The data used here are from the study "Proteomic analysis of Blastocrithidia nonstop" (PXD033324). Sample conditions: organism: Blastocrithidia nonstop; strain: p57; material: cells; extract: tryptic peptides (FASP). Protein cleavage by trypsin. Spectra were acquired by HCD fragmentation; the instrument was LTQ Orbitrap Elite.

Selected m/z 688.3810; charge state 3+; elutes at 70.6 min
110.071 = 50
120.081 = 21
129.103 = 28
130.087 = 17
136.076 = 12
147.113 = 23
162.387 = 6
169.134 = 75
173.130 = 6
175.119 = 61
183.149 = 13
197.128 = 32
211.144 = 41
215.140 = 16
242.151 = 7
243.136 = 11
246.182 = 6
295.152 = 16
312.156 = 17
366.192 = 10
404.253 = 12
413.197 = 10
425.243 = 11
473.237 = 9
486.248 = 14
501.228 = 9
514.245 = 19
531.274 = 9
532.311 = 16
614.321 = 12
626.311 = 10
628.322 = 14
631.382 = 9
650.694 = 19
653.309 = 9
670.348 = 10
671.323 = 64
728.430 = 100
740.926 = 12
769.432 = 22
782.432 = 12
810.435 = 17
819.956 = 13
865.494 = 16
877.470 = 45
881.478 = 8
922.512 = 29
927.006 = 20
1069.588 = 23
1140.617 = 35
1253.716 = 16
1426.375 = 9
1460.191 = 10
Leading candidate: IPVN(deam)TGGGLLAFGHPVGATGVK, firm
Mods: deamidation on N4
Formula: C94H151N25O27
Precursor error: +0.0 ppm
Intensity explained: 67%
Backbone bonds with an ion: 17 of 21
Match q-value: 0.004
Ion assignments: imm(H) (110.071), imm(F) (120.081), y1-18 (129.103), y1-17 (130.087), y1 (147.113), internal-PV-28 (169.134), a2 (183.149), internal-PV (197.128), b2 (211.144), y2 (246.182), internal-PVN(deam) (312.156), y4 (404.253), internal-AFGH (413.197), b4 (425.243), y6 (532.311), y7 (631.382), y21^3 (650.694), y8 (728.430), y16^2 (740.926), y17^2 (769.432), b9 (810.435), y18^2 (819.956), y9 (865.494), y19^2 (877.470), y10 (922.512), y20^2 (927.006), y11 (1069.588), y12 (1140.617), y13 (1253.716)